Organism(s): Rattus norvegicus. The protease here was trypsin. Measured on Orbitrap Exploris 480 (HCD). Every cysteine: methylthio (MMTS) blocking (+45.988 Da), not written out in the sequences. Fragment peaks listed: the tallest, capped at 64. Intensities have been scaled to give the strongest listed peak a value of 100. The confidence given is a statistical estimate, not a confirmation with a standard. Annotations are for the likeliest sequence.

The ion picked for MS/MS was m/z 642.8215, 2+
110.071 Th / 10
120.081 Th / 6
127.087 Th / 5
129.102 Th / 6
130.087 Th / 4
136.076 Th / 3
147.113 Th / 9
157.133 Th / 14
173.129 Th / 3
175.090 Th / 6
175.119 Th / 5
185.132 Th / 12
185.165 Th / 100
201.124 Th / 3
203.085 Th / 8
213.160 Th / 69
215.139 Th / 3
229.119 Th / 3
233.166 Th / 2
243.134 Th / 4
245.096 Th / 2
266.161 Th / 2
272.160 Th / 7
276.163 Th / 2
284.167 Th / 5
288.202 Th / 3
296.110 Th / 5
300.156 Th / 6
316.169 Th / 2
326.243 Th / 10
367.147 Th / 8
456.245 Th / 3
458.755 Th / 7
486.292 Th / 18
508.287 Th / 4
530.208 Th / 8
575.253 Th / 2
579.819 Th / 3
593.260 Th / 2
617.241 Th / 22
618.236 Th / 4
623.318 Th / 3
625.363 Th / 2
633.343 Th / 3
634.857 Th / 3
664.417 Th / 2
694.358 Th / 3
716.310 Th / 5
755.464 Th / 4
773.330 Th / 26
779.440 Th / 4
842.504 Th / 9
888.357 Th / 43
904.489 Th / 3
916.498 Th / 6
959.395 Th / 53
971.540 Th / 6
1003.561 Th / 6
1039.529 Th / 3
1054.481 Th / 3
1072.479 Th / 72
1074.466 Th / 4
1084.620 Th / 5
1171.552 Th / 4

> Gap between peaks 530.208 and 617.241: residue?
Gap: 87.033 | Match: serine (S) | Residue mass: 87.032

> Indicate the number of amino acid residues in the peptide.
Residues: 12.

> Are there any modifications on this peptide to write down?
No, none.

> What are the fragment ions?
147.113,y1 +K
296.110,y2 +C
367.147,y3 +A
530.208,y4 +Y
617.241,y5 +S
716.310,y6 +V
773.330,y7 +G
888.357,y8 +D
959.395,y9 +A
1072.479,y10 +L
1171.552,y11 +V
213.160,b2 +LV
326.243,b3 +L
129.102,y1-H2O
130.087,y1-NH3
185.165,a2
300.156,int. LAD
136.076,imm Y

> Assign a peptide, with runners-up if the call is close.
LVLADGVSYACK 99%